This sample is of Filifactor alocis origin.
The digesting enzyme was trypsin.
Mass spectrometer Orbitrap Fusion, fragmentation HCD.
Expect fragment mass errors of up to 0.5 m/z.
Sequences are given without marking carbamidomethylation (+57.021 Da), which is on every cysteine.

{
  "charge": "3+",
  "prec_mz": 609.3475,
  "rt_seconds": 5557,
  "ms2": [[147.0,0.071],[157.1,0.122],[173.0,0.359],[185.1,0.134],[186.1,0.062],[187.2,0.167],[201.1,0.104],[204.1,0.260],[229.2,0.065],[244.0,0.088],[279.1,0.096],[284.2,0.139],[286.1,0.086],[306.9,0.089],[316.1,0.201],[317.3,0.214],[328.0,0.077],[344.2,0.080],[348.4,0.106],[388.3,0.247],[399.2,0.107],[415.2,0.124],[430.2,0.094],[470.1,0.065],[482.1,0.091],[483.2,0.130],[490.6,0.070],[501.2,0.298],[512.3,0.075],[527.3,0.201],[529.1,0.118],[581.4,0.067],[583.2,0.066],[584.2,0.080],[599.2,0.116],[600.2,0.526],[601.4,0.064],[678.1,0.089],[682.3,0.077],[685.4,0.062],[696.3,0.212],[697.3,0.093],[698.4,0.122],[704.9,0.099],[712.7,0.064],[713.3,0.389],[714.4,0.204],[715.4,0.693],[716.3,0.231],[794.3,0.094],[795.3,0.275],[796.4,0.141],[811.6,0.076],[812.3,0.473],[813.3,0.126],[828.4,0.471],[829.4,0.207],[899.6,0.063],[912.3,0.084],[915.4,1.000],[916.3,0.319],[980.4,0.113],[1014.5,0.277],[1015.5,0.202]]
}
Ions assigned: y1 = 147.0; y2 = 204.1; y3 = 317.3; y4 = 388.3; y5 = 501.2; y6 = 600.2; y7 = 715.4; y8 = 828.4; y9 = 915.4; y10 = 1014.5; b2 = 185.1; b3 = 284.2; b5 = 527.3; b6 = 584.2; b7 = 713.3; y2-NH3 = 187.2; y5-H2O = 483.2; y6-NH3 = 583.2; y7-NH3 = 698.4; b7-NH3 = 696.3; b8-H2O = 794.3; b8-NH3 = 795.3; a2 = 157.1; a7 = 685.4; b8 or b16²⁺ = 812.3; y6 iso1 = 601.4; b7-NH3 iso1 = 697.3; b7 iso1 = 714.4; y7 iso1 = 716.3; b8-NH3 iso1 = 796.4; y8 iso1 = 829.4; y9 iso1 = 916.3; y10 iso1 = 1015.5
Plausible peptides: {"LAVNEGEVVSLDVIALGK": 0.99}
Mods: none | Formula: C81H140N20O27 | Calculated mass: 1825.0197 Da | Precursor error: +0.5 ppm | Intensity explained: 72% | Bond coverage: 15 of 17 | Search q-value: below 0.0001